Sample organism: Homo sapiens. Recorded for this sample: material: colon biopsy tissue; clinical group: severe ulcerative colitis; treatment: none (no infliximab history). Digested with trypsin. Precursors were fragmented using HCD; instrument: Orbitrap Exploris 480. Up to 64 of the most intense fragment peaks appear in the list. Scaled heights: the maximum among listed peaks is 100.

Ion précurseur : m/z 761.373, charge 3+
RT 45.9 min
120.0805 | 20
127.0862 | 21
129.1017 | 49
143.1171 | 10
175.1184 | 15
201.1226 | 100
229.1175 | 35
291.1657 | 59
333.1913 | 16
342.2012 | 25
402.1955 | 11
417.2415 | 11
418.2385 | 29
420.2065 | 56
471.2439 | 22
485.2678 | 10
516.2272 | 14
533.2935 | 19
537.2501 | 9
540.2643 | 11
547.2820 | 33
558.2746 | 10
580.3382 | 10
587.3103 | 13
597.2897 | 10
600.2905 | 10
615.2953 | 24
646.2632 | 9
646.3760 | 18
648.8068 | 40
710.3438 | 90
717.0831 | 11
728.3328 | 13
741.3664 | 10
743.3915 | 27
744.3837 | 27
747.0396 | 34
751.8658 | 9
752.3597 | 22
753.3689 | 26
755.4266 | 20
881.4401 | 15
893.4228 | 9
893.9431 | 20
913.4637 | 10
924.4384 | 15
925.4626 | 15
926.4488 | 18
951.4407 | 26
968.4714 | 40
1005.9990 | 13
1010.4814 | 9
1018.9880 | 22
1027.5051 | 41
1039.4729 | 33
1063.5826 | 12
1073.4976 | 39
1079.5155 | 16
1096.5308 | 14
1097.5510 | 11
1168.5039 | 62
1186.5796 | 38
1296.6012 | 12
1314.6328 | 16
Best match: DINDNRPTFLQSK[+43.0058]YEGSVR
Confidence in the match: fairly confident
PTMs: carbamylation on K13 | Elemental formula: C97H152N30O34 | Intensity explained: 42% | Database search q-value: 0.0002
Annotated peaks:
120.0805 | 20 imm(F)
127.0862 | 21 ?
129.1017 | 49 ?
143.1171 | 10 ?
175.1184 | 15 y1
201.1226 | 100 a2
229.1175 | 35 b2
291.1657 | 59 ?
333.1913 | 16 ?
342.2012 | 25 ?
402.1955 | 11 ?
417.2415 | 11 ?
418.2385 | 29 y4
420.2065 | 56 ?
471.2439 | 22 ?
485.2678 | 10 ?
516.2272 | 14 ?
533.2935 | 19 ?
537.2501 | 9 b9^2
540.2643 | 11 y9-NH3^2
547.2820 | 33 y5
558.2746 | 10 ?
580.3382 | 10 ?
587.3103 | 13 ?
597.2897 | 10 ?
600.2905 | 10 ?
615.2953 | 24 ?
646.2632 | 9 ?
646.3760 | 18 ?
648.8068 | 40 ?
710.3438 | 90 y6
717.0831 | 11 ?
728.3328 | 13 b6
741.3664 | 10 ?
743.3915 | 27 ?
744.3837 | 27 ?
747.0396 | 34 ?
751.8658 | 9 ?
752.3597 | 22 ?
753.3689 | 26 ?
755.4266 | 20 ?
881.4401 | 15 y7
893.4228 | 9 ?
893.9431 | 20 ?
913.4637 | 10 ?
924.4384 | 15 b15-NH3^2
925.4626 | 15 ?
926.4488 | 18 ?
951.4407 | 26 y8-NH3
968.4714 | 40 y8
1005.9990 | 13 ?
1010.4814 | 9 ?
1018.9880 | 22 y17-NH3^2
1027.5051 | 41 y17^2
1039.4729 | 33 ?
1063.5826 | 12 ?
1073.4976 | 39 b9
1079.5155 | 16 y9-NH3
1096.5308 | 14 y9
1097.5510 | 11 ?
1168.5039 | 62 ?
1186.5796 | 38 b10
1296.6012 | 12 ?
1314.6328 | 16 b11